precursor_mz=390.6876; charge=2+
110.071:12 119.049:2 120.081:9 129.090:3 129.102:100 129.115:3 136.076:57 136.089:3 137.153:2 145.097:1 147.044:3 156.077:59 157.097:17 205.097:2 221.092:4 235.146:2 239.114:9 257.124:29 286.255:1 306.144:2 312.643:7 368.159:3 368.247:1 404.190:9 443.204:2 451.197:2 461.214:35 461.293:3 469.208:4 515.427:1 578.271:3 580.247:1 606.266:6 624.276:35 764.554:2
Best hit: GVYGFTH
Assignment confidence: 99%
Could also be: n/a
Mods: none; Monoisotopic mass: 779.3602 Da; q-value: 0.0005; From protein: Glutamate decarboxylase (CPZ25_017700, A0A4P9CDW7); Position in protein: 466-472; Organism: Eubacterium maltosivorans; Measured neutral mass: 779.361 Da; Order not shown by the fragments: G1-V2
Assignments:
y1: 156.077
y2: 257.124
y3: 404.190
y4: 461.214
y5: 624.276
y5^2: 312.643
b2: 157.097
y2-18: 239.114
y4-18: 443.204
y5-18: 606.266
a2: 129.102
int(GF): 205.097
int(YG): 221.092
int(GFT): 306.144
int(YGF): 368.159
int(YGFT): 469.208
imm(H): 110.071
imm(F): 120.081
imm(Y): 136.076

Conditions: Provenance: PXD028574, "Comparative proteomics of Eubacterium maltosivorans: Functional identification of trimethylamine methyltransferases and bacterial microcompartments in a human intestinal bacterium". The biological material was derived from Eubacterium maltosivorans. Sample details: material: cells; medium: basal medium with 2.5 g/L peptone and 2.5 g/L yeast extract; treatment: carnitine; dose: 20 mM; time: late exponential phase. The proteins underwent trypsin digestion. How were the spectra acquired? On Orbitrap Exploris 480, using HCD.